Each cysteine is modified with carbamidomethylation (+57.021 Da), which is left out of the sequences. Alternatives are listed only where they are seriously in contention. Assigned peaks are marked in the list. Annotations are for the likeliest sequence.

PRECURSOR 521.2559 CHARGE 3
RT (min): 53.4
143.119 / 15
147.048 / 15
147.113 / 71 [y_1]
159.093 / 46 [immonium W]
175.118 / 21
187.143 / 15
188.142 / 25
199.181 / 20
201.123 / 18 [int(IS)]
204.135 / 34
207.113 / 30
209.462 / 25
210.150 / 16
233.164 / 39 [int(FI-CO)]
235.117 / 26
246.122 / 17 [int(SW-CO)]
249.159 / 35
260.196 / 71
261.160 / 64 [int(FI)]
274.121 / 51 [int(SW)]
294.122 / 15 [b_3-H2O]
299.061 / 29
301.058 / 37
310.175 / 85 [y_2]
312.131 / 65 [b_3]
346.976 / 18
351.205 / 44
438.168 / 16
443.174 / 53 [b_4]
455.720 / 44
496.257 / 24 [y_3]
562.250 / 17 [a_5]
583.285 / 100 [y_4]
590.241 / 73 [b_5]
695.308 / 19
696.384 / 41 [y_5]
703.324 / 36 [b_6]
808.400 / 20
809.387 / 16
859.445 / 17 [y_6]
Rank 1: SSHMFIYISWYK
Probability correct: 0.99
PTMs: none
Precursor mass error: +1.5 ppm
Explained intensity: 58%
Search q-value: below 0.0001
Source protein: Epididymal secretory protein E3-beta (EDDM3B, P56851)
Taxon: Homo sapiens
Stretches of unproven order: S1-H3

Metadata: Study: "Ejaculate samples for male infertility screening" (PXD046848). Taxonomy: Homo sapiens. Sample details: material: whole ejaculate; clinical group: healthy normozoospermic fertile. Protein digestion was performed with trypsin. Source instrument: Q Exactive HF.